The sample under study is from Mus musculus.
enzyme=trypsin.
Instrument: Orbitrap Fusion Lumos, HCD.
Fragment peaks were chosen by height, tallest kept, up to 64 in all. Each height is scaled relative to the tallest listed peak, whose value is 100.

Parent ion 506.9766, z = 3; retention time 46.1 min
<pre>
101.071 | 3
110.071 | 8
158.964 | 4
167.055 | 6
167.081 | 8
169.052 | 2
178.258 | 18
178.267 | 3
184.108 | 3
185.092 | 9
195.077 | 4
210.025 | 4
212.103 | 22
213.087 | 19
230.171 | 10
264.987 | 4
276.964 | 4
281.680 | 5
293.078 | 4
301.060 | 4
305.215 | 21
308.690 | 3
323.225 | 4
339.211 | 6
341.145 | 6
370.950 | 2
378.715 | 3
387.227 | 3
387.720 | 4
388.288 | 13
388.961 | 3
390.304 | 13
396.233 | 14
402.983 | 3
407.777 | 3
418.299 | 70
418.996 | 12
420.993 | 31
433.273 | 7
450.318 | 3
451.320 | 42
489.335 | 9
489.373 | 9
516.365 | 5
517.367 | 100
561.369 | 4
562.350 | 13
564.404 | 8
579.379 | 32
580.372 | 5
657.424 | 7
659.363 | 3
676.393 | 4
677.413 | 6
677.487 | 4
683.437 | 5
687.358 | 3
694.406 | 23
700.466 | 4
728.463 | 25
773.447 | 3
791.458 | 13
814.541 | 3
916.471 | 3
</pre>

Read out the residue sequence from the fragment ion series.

Neutral precursor mass: 1517.908 Da, from m/z 506.9766 at charge 3+.

In the y series, reading runs from the C-terminus and begins at water plus a proton (19.018):
y1 451.320: +432.302 = K(+304.21)
y2 579.379: +128.059 = Q
y3 694.406: +115.027 = D
y4 791.458: +97.052 = P
Remaining mass between the last y ion and MH+: 727.46 = an open gap

In the b series, reading runs from the N-terminus and begins at a proton (1.007):
b1 418.299: +417.292 = L/I with the terminal +304.21
b2 517.367: +99.068 = V
b4 728.463: +211.096 = a gap that could be N + P

These steps get as far as (+304.21)-LV{211.096}PDQK(+304.21), leaving the gaps open. L stands for leucine or isoleucine, which have the same mass.

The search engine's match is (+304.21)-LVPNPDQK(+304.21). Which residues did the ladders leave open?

Gap 211.096 -> PN (211.096)
Its calculated mass is 1517.906 Da, and the precursor gives 1517.908.

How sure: very high, 99%
Annotated peaks:
- imm. Q, 101.071
- internal PN-CO, 184.108
- internal PD-CO, 185.092
- internal PN, 212.103
- internal PD, 213.087
- y2-NH3^2+, 281.680
- whole tag, 305.215
- internal PDQ, 341.145
- y4-H2O^2+, 387.227
- y4-NH3^2+, 387.720
- a1, 390.304
- y4^2+, 396.233
- b1, 418.299
- y1, 451.320
- a2, 489.373
- b2, 517.367
- y2-H2O, 561.369
- y2-NH3, 562.350
- y2, 579.379
- y3-H2O, 676.393
- y3, 694.406
- a4, 700.466
- b4, 728.463
- y4-H2O, 773.447
- y4, 791.458